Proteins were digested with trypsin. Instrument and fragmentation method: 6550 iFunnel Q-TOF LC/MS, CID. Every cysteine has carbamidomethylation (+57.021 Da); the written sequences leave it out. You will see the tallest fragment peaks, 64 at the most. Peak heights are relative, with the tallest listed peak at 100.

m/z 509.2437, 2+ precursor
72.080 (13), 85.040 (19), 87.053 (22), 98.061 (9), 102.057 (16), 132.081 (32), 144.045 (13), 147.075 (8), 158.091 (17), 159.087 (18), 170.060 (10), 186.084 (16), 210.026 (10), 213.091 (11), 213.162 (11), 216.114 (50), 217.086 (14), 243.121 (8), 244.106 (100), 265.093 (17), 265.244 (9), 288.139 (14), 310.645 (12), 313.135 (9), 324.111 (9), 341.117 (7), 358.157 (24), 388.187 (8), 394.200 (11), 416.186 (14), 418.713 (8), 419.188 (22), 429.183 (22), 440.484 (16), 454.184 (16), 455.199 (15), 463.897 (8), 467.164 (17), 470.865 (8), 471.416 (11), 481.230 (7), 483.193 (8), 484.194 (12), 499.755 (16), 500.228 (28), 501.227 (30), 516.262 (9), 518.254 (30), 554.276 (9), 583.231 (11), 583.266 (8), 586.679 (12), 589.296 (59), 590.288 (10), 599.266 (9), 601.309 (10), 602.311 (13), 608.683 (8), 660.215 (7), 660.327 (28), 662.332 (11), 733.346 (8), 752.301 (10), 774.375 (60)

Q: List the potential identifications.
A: GWNAAVEDR
P(correct): 99%
Runners-up: none found

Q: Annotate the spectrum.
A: 419.188 (y3); 518.254 (y4); 589.296 (y5); 660.327 (y6); 774.375 (y7); 244.106 (b2); 358.157 (b3); 429.183 (b4); 500.228 (b5); 158.091 (y1-17); 501.227 (y4-17); 483.193 (b5-17); 216.114 (a2); 72.080 (imm. V)

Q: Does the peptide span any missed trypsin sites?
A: No missed sites.

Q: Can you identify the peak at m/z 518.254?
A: What appears at m/z 518.254 is y4, namely the last 4 residues (VEDR), charge 1+.

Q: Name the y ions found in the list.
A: y3, y4, y5, y6 and y7.